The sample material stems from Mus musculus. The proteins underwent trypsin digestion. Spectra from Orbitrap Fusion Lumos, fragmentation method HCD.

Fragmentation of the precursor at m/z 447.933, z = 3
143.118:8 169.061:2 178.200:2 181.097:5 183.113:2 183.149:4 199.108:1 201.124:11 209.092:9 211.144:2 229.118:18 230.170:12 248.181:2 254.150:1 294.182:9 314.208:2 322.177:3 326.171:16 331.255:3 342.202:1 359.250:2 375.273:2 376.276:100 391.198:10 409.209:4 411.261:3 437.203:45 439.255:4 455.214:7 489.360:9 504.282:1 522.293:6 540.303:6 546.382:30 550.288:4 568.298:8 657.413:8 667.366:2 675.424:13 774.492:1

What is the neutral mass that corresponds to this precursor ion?
With 1.00728 as the proton mass, (m/z − 1.00728) × 3 = 1340.777 Da.

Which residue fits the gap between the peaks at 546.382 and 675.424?
For a gap of 129.042, the match is glutamate (E), with residue mass 129.043.

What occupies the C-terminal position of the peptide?
K, that is, lysine.

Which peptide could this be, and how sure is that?
EPIDIVEGIK[TMT6plex] (99%)

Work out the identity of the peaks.
183.149 → int(PI-CO)
199.108 → a2
201.124 → int(ID-CO)
209.092 → b2-H2O
211.144 → int(PI)
229.118 → int(ID)
230.170 → tag ion
322.177 → b3-H2O
326.171 → int(PID)
342.202 → int(IDI)
359.250 → y1-NH3
376.276 → y1
437.203 → b4-H2O
439.255 → int(PIDI)
455.214 → b4
489.360 → y2
540.303 → a5
546.382 → y3
550.288 → b5-H2O
568.298 → b5
657.413 → y4-H2O
667.366 → b6
675.424 → y4
774.492 → y5

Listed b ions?
b4, b5 and b6.

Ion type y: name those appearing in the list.
y1, y2, y3, y4 and y5.